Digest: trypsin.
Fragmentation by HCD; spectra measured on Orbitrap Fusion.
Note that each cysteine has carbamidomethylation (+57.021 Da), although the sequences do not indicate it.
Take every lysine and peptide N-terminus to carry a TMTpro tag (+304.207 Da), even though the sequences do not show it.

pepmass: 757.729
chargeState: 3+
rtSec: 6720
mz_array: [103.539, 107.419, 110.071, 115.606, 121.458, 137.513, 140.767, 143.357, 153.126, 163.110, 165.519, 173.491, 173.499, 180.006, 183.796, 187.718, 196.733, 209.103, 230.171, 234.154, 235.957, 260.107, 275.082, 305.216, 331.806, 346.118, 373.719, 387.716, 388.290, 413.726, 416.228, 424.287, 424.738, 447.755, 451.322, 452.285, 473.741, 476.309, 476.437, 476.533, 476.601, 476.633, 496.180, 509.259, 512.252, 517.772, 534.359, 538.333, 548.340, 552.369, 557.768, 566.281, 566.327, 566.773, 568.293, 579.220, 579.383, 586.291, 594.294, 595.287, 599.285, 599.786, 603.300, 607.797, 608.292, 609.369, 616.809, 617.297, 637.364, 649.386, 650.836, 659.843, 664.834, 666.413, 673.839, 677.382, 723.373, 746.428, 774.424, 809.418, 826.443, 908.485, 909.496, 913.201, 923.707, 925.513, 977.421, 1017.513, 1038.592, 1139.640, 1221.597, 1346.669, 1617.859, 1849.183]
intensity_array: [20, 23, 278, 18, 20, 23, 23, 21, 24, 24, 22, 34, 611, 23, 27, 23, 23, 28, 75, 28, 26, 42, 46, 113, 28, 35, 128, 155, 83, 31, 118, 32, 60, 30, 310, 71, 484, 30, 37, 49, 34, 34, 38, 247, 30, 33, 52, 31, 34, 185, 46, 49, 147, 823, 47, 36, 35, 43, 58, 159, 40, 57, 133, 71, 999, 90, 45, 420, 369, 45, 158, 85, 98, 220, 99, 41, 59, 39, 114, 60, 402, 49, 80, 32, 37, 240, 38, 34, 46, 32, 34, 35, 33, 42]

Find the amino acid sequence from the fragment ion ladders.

Precursor m/z 757.729, charge 3+, neutral mass 2270.165 Da.

y ladder, starting at 19.018 for water plus a proton, read from the C-terminus:
y1 451.322: +432.304 = K(+304.21)
y2 552.369: +101.047 = T
y3 666.413: +114.044 = N
y4 826.443: +160.030 = C(+57.02)
y5 925.513: +99.070 = V
y6 1038.592: +113.079 = L/I
y7 1139.640: +101.048 = T
Spacing between the final y ion and MH+: 1131.53 = an open gap

The b series goes from the N-terminus, and its starting value is a proton (1.007):
b1 452.285: +451.278 = F with the terminal +304.21
b2 566.327: +114.042 = N
b3 637.364: +71.037 = A
b4 774.424: +137.060 = H
b 1017.513: +243.089 = a gap (could be D + Q, or E + N, or G + W, in either order)
b 1346.669: +329.156 = an open gap

The complement of y 1139.640 lies 115.03 from b 1017.513: a mass that would fit D

Combined: FNAH{243.089}{115.03}TLVCNTK. These steps give only the mass of each gap. Each L may be isoleucine.

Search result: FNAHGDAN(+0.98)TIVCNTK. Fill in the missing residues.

- GDA: calculated 243.086, observed 243.089
- N(+0.98): calculated 115.027, observed 115.03
The peptide's calculated mass is 2270.161 Da.

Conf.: firm, 99%
Identified fragments:
  608.292 b(9)-H2O(2+)
  566.773 b(8)(2+)
  473.741 b(6)(2+)
  617.297 b(9)(2+)
  826.443 y(4)
  637.364 b(3)
  451.322 y(1)
  110.071 imm. H
  509.259 b(7)(2+)
  925.513 y(5)
  666.413 y(3)
  552.369 y(2)
  387.716 b(4)(2+)
  566.327 b(2)
  416.228 b(5)(2+)
  774.424 b(4)
  305.216 tag ion
  673.839 b(10)(2+)
  664.834 b(10)-H2O(2+)
  609.369 a(3)
  452.285 b(1)
  809.418 y(4)-NH3
  723.373 b(11)(2+)
  534.359 y(2)-H2O
  908.485 y(5)-NH3
  557.768 b(8)-H2O(2+)
  1038.592 y(6)
  275.082 internal CN
  649.386 y(3)-NH3
  260.107 internal VC
  746.428 a(4)
  1346.669 b(10)
  1017.513 b(7)
  424.287 a(1)
  1139.640 y(7)
  413.726 y(4)(2+)
  538.333 a(2)
  209.103 internal AH